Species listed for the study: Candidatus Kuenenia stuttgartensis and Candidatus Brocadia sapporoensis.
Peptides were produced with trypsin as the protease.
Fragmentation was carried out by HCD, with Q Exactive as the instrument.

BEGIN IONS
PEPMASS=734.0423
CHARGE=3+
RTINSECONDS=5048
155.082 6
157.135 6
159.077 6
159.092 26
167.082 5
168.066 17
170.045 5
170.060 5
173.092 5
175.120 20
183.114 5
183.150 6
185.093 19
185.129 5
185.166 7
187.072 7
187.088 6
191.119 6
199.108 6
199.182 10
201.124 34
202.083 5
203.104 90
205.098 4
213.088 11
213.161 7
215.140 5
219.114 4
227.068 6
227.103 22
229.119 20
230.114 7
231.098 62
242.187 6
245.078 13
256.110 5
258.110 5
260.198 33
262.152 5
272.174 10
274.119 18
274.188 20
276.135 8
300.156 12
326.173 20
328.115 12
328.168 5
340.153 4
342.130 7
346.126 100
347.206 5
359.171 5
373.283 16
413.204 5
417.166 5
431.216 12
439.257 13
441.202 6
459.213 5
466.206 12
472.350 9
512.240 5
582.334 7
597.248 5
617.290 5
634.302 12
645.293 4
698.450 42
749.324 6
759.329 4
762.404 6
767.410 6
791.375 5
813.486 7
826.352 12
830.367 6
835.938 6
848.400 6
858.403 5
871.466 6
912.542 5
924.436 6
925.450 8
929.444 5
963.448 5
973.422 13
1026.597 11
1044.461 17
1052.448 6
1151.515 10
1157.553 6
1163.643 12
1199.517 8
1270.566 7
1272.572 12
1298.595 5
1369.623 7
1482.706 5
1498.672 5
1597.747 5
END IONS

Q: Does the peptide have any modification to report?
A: None to report.

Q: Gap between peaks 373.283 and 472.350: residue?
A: The gap is 99.067, which matches valine (V), residue mass 99.068.

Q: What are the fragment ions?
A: 155.082 [internal AT-H2O], 157.135 [internal IA-CO], 173.092 [internal AT], 185.129 [internal IA], 185.166 [internal VI-CO], 191.119 [internal AF-CO], 199.108 [internal PE-CO], 201.124 [internal DI-CO], 203.104 [a2+], 205.098 [internal FG], 213.088 [b2-H2O+], 213.161 [internal VI], 219.114 [internal AF], 227.068 [internal ED-H2O], 227.103 [internal PE], 229.119 [internal DI], 230.114 [internal GAT], 231.098 [b2+], 242.187 [y2-H2O+], 245.078 [internal ED], 260.198 [y2+], 276.135 [internal AFG], 300.156 [internal DIA], 326.173 [internal PEV], 328.115 [b3-H2O+], 342.130 [internal DPE], 346.126 [b3+], 373.283 [y3+], 431.216 [a4+], 439.257 [internal PEVI], 441.202 [b4-H2O+], 459.213 [b4+], 466.206 [internal HNVD], 472.350 [y4+], 512.240 [b5-H2O+], 582.334 [y10++], 698.450 [y6+], 762.404 [y14++], 791.375 [b15-H2O++], 813.486 [y7+], 835.938 [y15++], 871.466 [y16++], 912.542 [y8+], 1026.597 [y9+], 1163.643 [y10+], 1270.566 [b12-H2O+], 1369.623 [b13-H2O+]

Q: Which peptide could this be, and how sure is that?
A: TEDIAFGATMHNVDPEVIIK
Posterior probability: 99%